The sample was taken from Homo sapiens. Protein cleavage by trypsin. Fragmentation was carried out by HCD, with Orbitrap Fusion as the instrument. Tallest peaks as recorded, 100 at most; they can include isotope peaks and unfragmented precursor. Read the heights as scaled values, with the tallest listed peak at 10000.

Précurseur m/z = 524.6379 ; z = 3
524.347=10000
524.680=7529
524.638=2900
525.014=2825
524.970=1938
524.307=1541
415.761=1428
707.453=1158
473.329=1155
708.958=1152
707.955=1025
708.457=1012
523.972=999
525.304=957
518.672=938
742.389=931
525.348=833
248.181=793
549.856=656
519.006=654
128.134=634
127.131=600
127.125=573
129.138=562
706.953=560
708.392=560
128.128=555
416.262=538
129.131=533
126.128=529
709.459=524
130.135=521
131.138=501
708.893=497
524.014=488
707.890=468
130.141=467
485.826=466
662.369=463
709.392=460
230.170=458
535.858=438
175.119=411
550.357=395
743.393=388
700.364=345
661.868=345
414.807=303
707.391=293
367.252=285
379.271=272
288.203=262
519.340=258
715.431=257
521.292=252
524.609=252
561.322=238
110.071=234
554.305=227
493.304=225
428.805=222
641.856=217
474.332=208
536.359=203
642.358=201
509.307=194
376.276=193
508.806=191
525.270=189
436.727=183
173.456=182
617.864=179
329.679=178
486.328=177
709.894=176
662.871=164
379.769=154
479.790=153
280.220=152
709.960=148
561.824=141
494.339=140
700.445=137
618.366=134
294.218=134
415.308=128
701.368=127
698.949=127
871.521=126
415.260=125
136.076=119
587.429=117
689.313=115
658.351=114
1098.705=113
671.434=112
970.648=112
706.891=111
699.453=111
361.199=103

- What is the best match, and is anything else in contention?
  [TMT6plex]-K[TMT6plex]QN[Deamidated]QYIYR
Estimated confidence: secure, 99%
Other possibilities: nothing close

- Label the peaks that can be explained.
  126.128 (tag reporter), 127.125 (tag reporter), 127.131 (tag reporter), 128.128 (tag reporter), 128.134 (tag reporter), 129.131 (tag reporter), 129.138 (tag reporter), 130.135 (tag reporter), 130.141 (tag reporter), 131.138 (tag reporter), 136.076 (imm(Y)), 175.119 (y1+), 230.170 (tag ion), 294.218 (b1++), 415.761 (b3++), 416.262 (b3++ isotope), 479.790 (b4++), 524.638 (precursor+++), 524.970 (precursor+++ isotope), 525.304 (precursor+++ 2nd isotope), 561.322 (b5++), 561.824 (b5++ isotope), 587.429 (b1+), 617.864 (b6++), 618.366 (b6++ isotope), 742.389 (y5+), 743.393 (y5+ isotope)